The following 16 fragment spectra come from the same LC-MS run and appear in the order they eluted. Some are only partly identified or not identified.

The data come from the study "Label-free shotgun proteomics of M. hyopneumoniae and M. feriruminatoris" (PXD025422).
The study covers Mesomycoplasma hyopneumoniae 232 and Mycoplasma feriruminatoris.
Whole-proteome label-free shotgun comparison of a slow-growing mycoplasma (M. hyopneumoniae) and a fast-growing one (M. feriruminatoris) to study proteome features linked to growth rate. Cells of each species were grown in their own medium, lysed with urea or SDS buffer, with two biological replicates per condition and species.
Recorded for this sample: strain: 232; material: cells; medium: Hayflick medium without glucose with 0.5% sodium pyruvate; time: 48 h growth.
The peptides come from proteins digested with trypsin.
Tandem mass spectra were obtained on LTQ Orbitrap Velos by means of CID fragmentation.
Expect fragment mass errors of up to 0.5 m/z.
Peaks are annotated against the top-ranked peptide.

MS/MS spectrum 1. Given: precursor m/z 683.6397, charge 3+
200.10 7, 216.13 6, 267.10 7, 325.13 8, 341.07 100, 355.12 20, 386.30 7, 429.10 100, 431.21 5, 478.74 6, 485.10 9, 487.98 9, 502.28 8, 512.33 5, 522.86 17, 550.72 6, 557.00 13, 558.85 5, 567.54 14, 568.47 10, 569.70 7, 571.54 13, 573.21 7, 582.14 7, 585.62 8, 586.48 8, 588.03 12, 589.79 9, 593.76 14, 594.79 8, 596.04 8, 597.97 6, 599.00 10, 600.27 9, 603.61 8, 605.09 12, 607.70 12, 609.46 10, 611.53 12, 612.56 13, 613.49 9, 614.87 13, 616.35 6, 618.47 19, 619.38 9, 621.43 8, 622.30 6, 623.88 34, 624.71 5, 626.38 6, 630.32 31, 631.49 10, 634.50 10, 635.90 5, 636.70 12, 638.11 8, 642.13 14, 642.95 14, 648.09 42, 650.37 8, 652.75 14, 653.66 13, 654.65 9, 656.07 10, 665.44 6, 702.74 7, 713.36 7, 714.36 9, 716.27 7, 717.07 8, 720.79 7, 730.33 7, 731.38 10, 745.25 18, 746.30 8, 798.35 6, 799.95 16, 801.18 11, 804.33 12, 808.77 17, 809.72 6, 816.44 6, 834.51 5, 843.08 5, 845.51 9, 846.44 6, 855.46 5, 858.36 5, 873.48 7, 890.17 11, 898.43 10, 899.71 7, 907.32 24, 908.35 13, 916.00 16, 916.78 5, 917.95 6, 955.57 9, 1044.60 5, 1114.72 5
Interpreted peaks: no assignments
What it could be: no confident match

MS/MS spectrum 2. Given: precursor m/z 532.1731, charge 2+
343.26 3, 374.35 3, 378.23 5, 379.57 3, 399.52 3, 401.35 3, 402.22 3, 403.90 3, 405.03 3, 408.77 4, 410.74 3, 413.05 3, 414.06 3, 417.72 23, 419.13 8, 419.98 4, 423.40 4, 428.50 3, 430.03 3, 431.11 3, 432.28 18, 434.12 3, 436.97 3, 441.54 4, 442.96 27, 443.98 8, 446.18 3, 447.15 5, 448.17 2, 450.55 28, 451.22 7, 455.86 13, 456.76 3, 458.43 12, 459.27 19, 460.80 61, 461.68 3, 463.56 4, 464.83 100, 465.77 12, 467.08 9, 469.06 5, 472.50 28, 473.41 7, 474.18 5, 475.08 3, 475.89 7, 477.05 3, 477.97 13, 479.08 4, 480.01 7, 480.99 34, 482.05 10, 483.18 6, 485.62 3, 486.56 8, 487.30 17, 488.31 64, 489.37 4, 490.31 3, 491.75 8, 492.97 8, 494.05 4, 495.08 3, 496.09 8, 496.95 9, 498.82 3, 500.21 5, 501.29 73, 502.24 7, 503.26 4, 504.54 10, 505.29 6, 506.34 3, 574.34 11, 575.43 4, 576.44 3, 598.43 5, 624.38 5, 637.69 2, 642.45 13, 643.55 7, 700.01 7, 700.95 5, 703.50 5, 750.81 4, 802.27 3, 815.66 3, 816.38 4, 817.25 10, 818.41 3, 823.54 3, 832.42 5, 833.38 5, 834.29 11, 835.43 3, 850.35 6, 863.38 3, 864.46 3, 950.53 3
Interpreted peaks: no assignments
What it could be: not identified

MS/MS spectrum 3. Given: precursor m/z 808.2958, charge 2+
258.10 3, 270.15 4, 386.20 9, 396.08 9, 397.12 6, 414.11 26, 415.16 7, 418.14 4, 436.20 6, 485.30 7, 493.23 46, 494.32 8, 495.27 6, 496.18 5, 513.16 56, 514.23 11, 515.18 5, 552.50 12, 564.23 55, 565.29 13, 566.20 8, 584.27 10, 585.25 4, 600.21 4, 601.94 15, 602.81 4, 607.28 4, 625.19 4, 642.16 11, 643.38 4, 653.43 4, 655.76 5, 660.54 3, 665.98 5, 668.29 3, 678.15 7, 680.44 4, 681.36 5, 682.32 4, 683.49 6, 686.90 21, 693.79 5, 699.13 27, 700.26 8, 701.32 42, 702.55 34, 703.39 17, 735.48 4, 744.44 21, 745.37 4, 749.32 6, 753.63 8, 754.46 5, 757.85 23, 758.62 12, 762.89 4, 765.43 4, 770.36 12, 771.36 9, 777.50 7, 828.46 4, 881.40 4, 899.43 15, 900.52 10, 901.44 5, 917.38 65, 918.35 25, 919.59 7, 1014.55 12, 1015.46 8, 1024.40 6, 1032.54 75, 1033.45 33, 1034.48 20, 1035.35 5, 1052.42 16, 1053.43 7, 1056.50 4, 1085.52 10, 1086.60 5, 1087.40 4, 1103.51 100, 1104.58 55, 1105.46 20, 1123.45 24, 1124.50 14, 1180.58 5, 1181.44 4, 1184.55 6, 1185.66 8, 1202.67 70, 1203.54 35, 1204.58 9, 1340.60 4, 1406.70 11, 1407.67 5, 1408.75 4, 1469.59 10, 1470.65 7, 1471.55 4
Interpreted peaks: no assignments
What it could be: no confident match

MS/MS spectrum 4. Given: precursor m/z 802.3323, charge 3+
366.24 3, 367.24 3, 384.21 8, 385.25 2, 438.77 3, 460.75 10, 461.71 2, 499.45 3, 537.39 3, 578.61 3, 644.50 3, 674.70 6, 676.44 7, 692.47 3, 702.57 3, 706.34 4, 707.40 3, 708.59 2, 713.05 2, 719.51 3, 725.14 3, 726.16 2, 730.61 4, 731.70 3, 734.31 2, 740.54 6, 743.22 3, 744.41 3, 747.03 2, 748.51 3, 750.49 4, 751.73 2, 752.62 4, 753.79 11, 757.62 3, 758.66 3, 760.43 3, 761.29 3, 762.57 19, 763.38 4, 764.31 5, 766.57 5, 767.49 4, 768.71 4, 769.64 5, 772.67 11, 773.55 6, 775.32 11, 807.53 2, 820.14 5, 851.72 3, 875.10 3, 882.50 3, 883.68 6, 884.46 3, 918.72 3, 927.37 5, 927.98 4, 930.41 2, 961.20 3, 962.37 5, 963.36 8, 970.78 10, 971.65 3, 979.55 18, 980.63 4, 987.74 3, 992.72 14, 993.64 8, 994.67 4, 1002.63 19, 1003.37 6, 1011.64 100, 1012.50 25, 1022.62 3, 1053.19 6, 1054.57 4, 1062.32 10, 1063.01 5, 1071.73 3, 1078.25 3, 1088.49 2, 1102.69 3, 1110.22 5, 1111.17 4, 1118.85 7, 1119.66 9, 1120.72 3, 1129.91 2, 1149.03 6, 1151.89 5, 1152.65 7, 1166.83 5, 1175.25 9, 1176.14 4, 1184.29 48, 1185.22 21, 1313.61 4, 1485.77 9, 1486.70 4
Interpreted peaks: no assignments
What it could be: unidentified

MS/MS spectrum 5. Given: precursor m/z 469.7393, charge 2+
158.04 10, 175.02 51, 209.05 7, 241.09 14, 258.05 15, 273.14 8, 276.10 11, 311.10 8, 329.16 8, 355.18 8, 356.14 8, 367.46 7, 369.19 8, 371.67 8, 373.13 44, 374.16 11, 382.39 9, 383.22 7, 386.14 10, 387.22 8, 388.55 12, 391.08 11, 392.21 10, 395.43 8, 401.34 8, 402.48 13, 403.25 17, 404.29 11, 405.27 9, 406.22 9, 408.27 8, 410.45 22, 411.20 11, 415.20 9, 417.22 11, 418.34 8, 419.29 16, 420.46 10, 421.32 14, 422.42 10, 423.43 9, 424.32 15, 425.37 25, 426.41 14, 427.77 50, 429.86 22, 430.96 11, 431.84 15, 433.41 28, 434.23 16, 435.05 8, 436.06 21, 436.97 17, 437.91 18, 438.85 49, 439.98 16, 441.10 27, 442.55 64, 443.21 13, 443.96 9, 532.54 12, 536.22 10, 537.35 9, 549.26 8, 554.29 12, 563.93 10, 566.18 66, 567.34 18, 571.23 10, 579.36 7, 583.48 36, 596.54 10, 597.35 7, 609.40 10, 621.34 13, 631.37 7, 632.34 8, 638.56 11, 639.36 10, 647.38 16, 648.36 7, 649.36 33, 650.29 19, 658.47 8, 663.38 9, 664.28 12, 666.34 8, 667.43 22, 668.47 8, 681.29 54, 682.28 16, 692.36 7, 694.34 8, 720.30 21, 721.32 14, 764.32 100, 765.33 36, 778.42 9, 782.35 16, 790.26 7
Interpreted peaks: 175.02: y1 +R; 403.25: y3 +LD; 566.18: y4 +Y; 681.29: y5 +D; 258.05: b2 +TR; 373.13: b3 +D; 536.22: b4 +Y; 649.36: b5 +L; 764.32: b6 +D; 273.14: y2-NH3; 241.09: b2-NH3; 355.18: b3-H2O; 631.37: b5-H2O; 632.34: b5-NH3; 374.16: b3 13C; 567.34: y4 13C; 650.29: b5 13C; 682.28: y5 13C; 765.33: b6 13C
What it could be:
#1 TRDYLDR (confidence 0.95)
Cleavages seen: 5 of 6 | Protein's organism: Mesomycoplasma hyopneumoniae | Order taken from the database: T1-R2

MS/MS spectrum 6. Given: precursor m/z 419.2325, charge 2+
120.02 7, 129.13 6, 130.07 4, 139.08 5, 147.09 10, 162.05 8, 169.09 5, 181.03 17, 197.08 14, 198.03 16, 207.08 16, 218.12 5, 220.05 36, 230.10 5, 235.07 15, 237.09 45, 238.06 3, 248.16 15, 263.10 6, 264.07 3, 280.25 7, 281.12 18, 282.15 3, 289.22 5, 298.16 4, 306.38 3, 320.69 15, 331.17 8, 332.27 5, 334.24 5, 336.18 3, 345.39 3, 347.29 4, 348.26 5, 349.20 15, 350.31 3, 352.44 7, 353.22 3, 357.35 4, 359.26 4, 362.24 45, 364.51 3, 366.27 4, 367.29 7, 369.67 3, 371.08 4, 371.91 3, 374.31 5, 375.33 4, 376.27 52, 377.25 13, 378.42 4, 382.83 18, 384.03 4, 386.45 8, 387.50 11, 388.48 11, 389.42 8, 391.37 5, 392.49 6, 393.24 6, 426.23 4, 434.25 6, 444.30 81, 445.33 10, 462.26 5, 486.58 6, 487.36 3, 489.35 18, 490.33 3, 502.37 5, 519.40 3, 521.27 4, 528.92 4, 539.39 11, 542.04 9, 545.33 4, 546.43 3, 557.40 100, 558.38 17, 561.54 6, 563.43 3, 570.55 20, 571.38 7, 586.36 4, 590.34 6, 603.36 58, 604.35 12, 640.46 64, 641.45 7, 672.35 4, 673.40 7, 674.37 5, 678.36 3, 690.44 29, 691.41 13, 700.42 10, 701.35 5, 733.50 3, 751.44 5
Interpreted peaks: no assignments
What it could be: no peptide assigned

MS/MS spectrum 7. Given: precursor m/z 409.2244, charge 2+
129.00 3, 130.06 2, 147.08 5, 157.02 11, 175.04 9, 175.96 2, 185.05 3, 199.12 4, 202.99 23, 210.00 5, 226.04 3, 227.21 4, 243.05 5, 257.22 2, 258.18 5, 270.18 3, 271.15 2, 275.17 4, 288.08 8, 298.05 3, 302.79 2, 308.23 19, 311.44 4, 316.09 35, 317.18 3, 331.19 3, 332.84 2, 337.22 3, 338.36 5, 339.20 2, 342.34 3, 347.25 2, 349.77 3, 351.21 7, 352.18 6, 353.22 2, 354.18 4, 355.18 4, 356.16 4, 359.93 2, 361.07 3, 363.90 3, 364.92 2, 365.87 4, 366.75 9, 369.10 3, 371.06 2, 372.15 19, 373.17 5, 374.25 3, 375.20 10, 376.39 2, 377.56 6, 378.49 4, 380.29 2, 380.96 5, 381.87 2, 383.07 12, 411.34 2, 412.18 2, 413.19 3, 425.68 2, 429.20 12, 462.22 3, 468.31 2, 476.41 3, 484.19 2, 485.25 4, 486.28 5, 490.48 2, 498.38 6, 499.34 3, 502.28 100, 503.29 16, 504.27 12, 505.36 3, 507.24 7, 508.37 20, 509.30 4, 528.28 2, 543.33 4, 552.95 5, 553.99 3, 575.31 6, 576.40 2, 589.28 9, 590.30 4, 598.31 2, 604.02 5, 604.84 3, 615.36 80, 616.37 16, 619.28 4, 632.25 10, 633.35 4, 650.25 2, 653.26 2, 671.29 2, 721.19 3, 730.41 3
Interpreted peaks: 147.08: y1 +K; 275.17: y2 +Q; 502.28: y4 +LN; 615.36: y5 +I; 308.23: y5(2+); 730.41: y6 +D; 202.99: b2 +SD; 316.09: b3 +I; 429.20: b4 +L; 543.33: b5 +N; 671.29: b6 +Q; 372.15: y3-NH3; 485.25: y4-NH3; 598.31: y5-NH3; 185.05: b2-H2O; 653.26: b6-H2O; 175.04: a2; 288.08: a3; 373.17: y3-NH3 13C; 503.29: y4 13C; 616.37: y5 13C
What it could be:
#1 SDILNQK (confidence 0.90)
Cleavages seen: 6 of 6 | Protein's organism: Mesomycoplasma hyopneumoniae | Order taken from the database: none

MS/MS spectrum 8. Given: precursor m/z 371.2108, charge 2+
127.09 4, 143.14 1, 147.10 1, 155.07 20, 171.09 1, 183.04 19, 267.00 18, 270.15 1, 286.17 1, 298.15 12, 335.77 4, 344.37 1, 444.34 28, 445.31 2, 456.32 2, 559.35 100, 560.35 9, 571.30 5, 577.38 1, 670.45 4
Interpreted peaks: no assignments
What it could be: unknown

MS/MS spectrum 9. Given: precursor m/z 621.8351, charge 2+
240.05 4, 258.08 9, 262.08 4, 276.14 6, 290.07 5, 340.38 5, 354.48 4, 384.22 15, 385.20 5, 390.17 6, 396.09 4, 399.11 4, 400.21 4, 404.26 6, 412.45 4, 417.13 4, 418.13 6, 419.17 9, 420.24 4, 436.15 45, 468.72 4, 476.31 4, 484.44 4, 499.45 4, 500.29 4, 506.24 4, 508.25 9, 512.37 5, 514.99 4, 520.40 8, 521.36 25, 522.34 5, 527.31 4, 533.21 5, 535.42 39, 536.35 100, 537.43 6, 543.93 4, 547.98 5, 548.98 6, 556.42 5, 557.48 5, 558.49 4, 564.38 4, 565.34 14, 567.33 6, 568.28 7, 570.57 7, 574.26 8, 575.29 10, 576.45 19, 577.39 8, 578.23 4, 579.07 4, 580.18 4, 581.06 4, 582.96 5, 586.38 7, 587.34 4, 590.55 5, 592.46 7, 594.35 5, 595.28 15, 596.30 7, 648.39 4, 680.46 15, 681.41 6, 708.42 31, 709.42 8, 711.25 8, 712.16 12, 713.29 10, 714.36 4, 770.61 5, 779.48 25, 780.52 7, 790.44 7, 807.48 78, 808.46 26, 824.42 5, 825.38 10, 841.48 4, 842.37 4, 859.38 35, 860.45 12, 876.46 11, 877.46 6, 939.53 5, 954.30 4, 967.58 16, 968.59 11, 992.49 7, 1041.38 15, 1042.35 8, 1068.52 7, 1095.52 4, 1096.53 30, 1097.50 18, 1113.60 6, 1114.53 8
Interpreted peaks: 276.14: y2 +EK; 436.15: y3 +C[Carbamidomethyl]; 535.42: y4 +V; 648.39: y5 +L; 859.38: y7 +PN; 508.25: y8(2+) +R; 565.34: y9(2+) +N; 384.22: b3 +INR; 595.28: b5 +PN; 708.42: b6 +L; 807.48: b7 +V; 967.58: b8 +C[Carbamidomethyl]; 1096.53: b9 +E; 258.08: y2-H2O; 418.13: y3-H2O; 419.17: y3-NH3; 841.48: y7-H2O; 790.44: b7-NH3; 567.33: a5; 779.48: a7; 939.53: a8; 385.20: b3 13C; 596.30: b5 13C; 709.42: b6 13C; 808.46: b7 13C; 860.45: y7 13C; 968.59: b8 13C; 1097.50: b9 13C
What it could be:
#1 INRPNLVC[Carbamidomethyl]EK (confidence 0.98)
Cleavages seen: 8 of 9 | Protein's organism: Mesomycoplasma hyopneumoniae | Order taken from the database: P4-N5

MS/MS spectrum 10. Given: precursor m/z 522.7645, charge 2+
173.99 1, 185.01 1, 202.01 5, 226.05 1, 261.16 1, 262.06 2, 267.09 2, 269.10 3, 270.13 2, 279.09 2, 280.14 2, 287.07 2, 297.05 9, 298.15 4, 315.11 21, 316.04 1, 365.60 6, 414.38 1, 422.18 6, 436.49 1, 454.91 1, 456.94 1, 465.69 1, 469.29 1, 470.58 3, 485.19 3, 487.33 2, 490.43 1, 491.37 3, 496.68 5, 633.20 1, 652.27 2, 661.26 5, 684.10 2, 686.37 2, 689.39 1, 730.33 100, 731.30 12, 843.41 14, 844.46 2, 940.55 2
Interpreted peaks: 730.33: y6; 365.60: y6(2+); 843.41: y7 +L; 422.18: y7(2+); 202.01: b2 +NS; 315.11: b3 +L; 297.05: b3-H2O; 731.30: y6 13C; 844.46: y7 13C
What it could be:
#1 NSLPDEIEK (confidence 0.85)
Cleavages seen: 2 of 8 | Protein's organism: Mesomycoplasma hyopneumoniae | Order taken from the database: N1-S2, P4-K9

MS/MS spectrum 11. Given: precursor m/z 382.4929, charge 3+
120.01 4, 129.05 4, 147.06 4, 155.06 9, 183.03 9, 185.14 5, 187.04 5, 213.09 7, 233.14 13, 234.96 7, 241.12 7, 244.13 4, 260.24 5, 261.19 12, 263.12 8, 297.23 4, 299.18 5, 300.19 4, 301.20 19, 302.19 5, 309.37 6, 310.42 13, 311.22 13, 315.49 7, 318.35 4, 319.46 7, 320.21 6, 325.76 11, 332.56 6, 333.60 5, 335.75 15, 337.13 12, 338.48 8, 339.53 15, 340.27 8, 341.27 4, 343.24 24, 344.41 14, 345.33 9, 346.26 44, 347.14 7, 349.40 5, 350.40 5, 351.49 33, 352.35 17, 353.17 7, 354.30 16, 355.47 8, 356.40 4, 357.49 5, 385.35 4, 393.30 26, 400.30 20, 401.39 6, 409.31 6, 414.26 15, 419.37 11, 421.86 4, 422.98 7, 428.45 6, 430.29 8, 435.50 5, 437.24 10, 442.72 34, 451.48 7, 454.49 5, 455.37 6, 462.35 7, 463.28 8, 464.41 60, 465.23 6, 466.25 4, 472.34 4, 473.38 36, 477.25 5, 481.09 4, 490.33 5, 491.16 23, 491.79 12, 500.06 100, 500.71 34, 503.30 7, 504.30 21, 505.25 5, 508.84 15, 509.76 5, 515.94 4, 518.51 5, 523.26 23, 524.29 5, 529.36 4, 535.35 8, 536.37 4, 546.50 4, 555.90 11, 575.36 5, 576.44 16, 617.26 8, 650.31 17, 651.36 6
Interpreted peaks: no assignments
What it could be: unknown

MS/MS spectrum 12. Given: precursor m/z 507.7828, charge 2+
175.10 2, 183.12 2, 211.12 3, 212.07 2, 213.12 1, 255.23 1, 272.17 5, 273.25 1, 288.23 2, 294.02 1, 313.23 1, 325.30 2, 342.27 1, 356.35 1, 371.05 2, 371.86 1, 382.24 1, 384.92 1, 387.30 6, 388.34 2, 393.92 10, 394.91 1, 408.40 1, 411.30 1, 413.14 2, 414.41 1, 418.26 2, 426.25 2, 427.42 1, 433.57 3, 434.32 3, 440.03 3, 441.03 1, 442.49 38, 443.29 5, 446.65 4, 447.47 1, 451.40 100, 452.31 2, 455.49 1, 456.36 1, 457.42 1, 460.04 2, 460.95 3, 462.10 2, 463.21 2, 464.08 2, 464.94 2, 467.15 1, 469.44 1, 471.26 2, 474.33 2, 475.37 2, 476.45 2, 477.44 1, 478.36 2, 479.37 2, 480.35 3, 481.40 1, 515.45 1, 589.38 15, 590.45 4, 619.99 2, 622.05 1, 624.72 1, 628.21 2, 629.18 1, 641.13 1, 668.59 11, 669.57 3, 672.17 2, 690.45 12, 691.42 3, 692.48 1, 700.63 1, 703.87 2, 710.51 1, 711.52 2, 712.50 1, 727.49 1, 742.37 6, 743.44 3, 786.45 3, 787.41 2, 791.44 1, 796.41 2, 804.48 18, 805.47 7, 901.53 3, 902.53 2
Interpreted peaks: 175.10: y1 +R; 288.23: y2 +I; 387.30: y3 +V; 589.38: y5 +SD; 690.45: y6 +T; 804.48: y7 +N; 901.53: y8 +P; 451.40: y8(2+); 211.12: b2 +LP; 426.25: b4 +NT; 628.21: b6 +SD; 786.45: y7-H2O; 393.92: y7-H2O(2+); 442.49: y8-H2O(2+); 183.12: a2; 388.34: y3 13C; 590.45: y5 13C; 691.42: y6 13C; 805.47: y7 13C; 902.53: y8 13C
What it could be:
#1 LPNTSDVIR (confidence 0.95)
Cleavages seen: 7 of 8 | Protein's organism: Mesomycoplasma hyopneumoniae | Order taken from the database: S5-D6

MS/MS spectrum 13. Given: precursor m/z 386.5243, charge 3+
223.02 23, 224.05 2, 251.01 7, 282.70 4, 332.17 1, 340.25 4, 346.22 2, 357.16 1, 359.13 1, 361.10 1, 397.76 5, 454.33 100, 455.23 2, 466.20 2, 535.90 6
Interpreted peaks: 282.70: y4(2+); 340.25: y5(2+) +D; 397.76: y6(2+) +D; 454.33: y7(2+) +I; 535.90: y8(2+) +Y; 251.01: b2 +SY; 346.22: b3-H2O; 223.02: a2
What it could be:
#1 SYIDDFNRK (confidence 0.95)
Cleavages seen: 5 of 8 | Protein's organism: Mesomycoplasma hyopneumoniae | Order taken from the database: F6-K9

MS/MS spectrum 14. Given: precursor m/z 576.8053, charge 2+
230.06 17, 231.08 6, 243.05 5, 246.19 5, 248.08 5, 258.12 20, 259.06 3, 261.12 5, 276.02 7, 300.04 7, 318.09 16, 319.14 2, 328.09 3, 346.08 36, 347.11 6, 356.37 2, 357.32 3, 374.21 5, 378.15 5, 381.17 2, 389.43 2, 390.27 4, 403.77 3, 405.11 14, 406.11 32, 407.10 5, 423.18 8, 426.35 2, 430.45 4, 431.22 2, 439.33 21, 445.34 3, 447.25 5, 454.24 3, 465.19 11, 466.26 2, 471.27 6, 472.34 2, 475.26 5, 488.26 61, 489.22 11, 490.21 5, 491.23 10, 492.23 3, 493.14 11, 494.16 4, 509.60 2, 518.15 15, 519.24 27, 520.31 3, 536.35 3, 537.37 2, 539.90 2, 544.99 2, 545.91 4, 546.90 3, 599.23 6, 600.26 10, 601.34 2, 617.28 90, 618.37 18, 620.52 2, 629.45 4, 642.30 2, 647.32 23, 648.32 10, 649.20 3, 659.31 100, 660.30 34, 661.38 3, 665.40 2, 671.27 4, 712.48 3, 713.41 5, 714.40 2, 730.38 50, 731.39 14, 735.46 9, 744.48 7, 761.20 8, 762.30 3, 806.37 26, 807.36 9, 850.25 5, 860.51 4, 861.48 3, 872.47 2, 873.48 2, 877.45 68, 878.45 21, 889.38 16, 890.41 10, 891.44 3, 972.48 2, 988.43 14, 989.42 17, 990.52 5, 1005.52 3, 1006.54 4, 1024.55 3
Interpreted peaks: 246.19: y2 +VK; 374.21: y3 +Q; 488.26: y4 +N; 617.28: y5 +E; 730.38: y6 +L; 877.45: y7 +F; 439.33: y7(2+); 1024.55: y8 +F; 276.02: b2 +QF; 423.18: b3 +F; 536.35: b4 +L; 665.40: b5 +E; 471.27: y4-NH3; 600.26: y5-NH3; 258.12: b2-H2O; 405.11: b3-H2O; 406.11: b3-NH3; 518.15: b4-H2O; 519.24: b4-NH3; 647.32: b5-H2O; 889.38: b7-H2O; 988.43: b8-H2O; 989.42: b8-NH3; 248.08: a2; 407.10: b3-NH3 13C; 472.34: y4-NH3 13C; 489.22: y4 13C; 520.31: b4-NH3 13C; 601.34: y5-NH3 13C; 618.37: y5 13C; 731.39: y6 13C; 878.45: y7 13C; 990.52: b8-NH3 13C
What it could be:
#1 QFFLENQVK (confidence 0.99)
Cleavages seen: 7 of 8 | Protein's organism: Mesomycoplasma hyopneumoniae | Order taken from the database: V8-K9

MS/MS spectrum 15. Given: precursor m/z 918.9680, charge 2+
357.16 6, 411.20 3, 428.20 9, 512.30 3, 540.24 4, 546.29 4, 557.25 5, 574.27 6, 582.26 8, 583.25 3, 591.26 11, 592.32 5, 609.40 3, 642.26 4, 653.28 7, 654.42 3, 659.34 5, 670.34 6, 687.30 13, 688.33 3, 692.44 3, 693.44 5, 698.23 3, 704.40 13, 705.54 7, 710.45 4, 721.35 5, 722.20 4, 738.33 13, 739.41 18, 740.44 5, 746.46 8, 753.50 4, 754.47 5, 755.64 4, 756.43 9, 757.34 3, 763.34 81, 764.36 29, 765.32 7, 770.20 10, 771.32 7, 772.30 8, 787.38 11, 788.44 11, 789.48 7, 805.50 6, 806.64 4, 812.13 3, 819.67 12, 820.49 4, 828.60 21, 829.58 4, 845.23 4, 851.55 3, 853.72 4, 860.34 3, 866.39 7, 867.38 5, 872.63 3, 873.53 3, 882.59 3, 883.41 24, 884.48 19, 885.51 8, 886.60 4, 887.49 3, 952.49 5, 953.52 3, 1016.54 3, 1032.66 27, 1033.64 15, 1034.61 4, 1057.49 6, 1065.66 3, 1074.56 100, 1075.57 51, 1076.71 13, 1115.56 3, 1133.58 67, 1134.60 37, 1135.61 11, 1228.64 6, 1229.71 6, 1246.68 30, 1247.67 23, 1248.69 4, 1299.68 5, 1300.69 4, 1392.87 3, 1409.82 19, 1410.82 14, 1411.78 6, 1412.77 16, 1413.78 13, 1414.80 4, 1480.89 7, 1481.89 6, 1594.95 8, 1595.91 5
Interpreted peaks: no assignments
What it could be: none found

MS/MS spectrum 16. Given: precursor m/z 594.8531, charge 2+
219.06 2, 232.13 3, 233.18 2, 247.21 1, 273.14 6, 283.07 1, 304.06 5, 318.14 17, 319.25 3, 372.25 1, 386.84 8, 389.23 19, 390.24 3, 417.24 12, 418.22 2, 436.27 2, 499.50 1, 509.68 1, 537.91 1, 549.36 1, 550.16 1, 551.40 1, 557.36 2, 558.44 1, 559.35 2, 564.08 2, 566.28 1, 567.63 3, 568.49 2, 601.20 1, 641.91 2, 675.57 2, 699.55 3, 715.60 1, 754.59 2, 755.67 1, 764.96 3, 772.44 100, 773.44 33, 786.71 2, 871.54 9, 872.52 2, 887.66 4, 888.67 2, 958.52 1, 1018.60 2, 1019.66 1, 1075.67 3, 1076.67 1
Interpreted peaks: 772.44: y7; 386.84: y7(2+); 871.54: y8 +V; 1018.60: y9 +F; 1075.67: y10 +G; 318.14: b3 +IGF; 417.24: b4 +V; 389.23: a4; 418.22: b4 13C; 773.44: y7 13C; 872.52: y8 13C; 1019.66: y9 13C; 1076.67: y10 13C
What it could be:
#1 IGFVPTNSILK (confidence 0.90)
Cleavages seen: 4 of 10 | Protein's organism: Mesomycoplasma hyopneumoniae | Order taken from the database: P5-K11